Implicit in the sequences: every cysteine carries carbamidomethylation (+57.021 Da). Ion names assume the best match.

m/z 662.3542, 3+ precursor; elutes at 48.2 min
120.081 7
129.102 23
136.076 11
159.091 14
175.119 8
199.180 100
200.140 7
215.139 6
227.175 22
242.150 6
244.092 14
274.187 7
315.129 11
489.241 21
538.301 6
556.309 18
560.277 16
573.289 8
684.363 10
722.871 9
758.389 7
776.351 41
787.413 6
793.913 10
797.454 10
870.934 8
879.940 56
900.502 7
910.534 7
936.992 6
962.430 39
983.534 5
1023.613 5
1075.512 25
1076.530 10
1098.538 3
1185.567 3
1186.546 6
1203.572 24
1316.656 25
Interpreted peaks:
mz,ion
776.351,y7
962.430,y8
1075.512,y9
1316.656,y11
1203.572,y10
489.241,y4
560.277,y5
159.091,immonium W
315.129,internal GQE
175.119,y1
1186.546,y10-NH3
1185.567,y10-H2O
Candidates:
1. DGIKVRIQIWDTAGQER, confident
PTMs: none | Chemical formula: C86H141N27O27 | Intensity explained: 37% | Bond coverage: 8 of 16 | Protein match: Ras-related protein Rab-15 (RAB15, P59190) | Observed mass: 1984.041 Da | Residues whose order the peaks leave open: D1-R6, D11-T12, G14-E16

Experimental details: The sample was taken from Homo sapiens. Fragment ions were generated by HCD.